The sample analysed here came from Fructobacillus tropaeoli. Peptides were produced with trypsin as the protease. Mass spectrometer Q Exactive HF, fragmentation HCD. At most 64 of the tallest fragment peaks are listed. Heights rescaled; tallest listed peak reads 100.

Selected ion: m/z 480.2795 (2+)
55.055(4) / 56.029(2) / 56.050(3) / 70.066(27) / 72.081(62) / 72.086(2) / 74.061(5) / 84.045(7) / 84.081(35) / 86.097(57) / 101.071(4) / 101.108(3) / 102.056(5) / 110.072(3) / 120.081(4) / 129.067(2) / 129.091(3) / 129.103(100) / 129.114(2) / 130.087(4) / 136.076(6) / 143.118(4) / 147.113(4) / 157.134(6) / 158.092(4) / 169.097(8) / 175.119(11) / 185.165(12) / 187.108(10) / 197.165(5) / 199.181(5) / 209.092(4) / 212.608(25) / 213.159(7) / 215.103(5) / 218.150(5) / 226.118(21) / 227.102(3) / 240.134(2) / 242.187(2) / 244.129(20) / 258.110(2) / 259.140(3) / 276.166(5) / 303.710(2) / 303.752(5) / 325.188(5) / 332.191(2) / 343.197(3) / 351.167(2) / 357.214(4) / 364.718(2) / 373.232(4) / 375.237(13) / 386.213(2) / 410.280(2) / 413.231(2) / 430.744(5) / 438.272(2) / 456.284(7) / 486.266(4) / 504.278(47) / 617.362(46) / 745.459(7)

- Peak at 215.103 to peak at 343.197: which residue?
  The distance between the peaks is 128.094, which fits the residue mass of lysine (K), 128.095.

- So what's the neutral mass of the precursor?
  958.544 Da; that is (m/z − 1.00728) times 2.

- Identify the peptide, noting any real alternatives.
  VDKIEVTR
Confidence in the match: very high

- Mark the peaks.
  175.119  y1
276.166  y2
375.237  y3
504.278  y4
617.362  y5
745.459  y6
373.232  y6^2
430.744  y7^2
215.103  b2
343.197  b3
456.284  b4
158.092  y1-NH3
259.140  y2-NH3
486.266  y4-H2O
244.129  y4-NH3^2
364.718  y6-NH3^2
325.188  b3-H2O
438.272  b4-H2O
187.108  a2
242.187  internal KI
357.214  internal DKI
72.081  immonium V
74.061  immonium T
84.045  immonium E-H2O
84.081  immonium K-NH3
86.097  immonium L/I
101.108  immonium K
102.056  immonium E
129.114  immonium R

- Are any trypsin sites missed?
  1, on the C-terminal side of K3.

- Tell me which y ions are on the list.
  y1, y2, y3, y4, y5, y6 and y7.

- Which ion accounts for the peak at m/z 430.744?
  m/z 430.744 is assigned as y7^2, that is, the last 7 residues (DKIEVTR), charge 2+.

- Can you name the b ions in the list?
  b2, b3 and b4.